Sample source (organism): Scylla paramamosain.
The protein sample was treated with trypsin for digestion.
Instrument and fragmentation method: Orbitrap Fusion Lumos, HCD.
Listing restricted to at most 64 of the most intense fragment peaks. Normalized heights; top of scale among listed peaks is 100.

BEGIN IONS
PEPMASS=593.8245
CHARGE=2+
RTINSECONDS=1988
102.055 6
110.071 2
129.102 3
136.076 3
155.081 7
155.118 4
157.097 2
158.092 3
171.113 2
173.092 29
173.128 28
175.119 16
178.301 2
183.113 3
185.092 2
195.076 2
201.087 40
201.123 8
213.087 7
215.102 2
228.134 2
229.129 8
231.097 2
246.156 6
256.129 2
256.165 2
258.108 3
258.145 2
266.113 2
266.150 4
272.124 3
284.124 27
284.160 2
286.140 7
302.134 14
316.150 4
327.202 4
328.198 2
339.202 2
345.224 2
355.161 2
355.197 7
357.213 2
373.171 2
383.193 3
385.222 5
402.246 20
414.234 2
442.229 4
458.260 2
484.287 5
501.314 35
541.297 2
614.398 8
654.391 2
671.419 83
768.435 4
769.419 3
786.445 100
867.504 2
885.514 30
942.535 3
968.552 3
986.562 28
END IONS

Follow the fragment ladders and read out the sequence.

The precursor has m/z 593.8245 and charge 2+, which gives a neutral mass of 1185.634 Da.

y ions: C-terminus first, starting mass water plus a proton (19.018):
y1 175.119: +156.101 = R
y2 246.156: +71.037 = A
y3 345.224: +99.068 = V
y4 402.246: +57.022 = G
y5 501.314: +99.068 = V
y6 614.398: +113.084 = L/I
y7 671.419: +57.021 = G
y8 786.445: +115.026 = D
y9 885.514: +99.069 = V
y10 986.562: +101.048 = T
The whole peptide (MH+) lies 200.08 above the last y ion, matching a gap that may be A + E, or C + P (this step gives no order)

b ladder, read from the N-terminal end, beginning with a proton (1.007):
b2 201.087: +200.080 = a gap that may be A + E, or C + P (this step gives no order)
b3 302.134: +101.047 = T

These steps get as far as [200.080]TVDGLVGVAR, leaving the gaps open. I and L are not distinguished.

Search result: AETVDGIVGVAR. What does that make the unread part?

AE weighs 200.080, for the gap of 200.080.
Peptide mass: 1185.635 Da (calculated).

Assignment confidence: confident, 99%
Matched peaks: 786.445 (y8), 671.419 (y7), 201.087 (b2), 501.314 (y5), 885.514 (y9), 173.092 (a2), 173.128 (internal-TV-CO), 986.562 (y10), 284.124 (b3-H2O), 402.246 (y4), 175.119 (y1), 302.134 (b3), 614.398 (y6), 201.123 (internal-TV), 229.129 (y2-NH3), 213.087 (internal-ET-H2O), 286.140 (internal-DGI), 246.156 (y2), 102.055 (immonium E), 385.222 (y4-NH3), 484.287 (y5-NH3), 327.202 (internal-GIVG), 316.150 (internal-TVD), 768.435 (y8-H2O), 769.419 (y8-NH3), 272.124 (internal-VDG), 183.113 (internal-TV-H2O), 158.092 (y1-NH3), 968.552 (y10-H2O), 129.102 (internal-VG-CO), 383.193 (b4-H2O), 256.165 (internal-VGV), 345.224 (y3), 654.391 (y7-NH3), 231.097 (internal-ET), 157.097 (internal-VG), 373.171 (internal-TVDG), 328.198 (y3-NH3), 171.113 (internal-GI), 228.134 (internal-GVA), 867.504 (y9-H2O), 215.102 (internal-VD)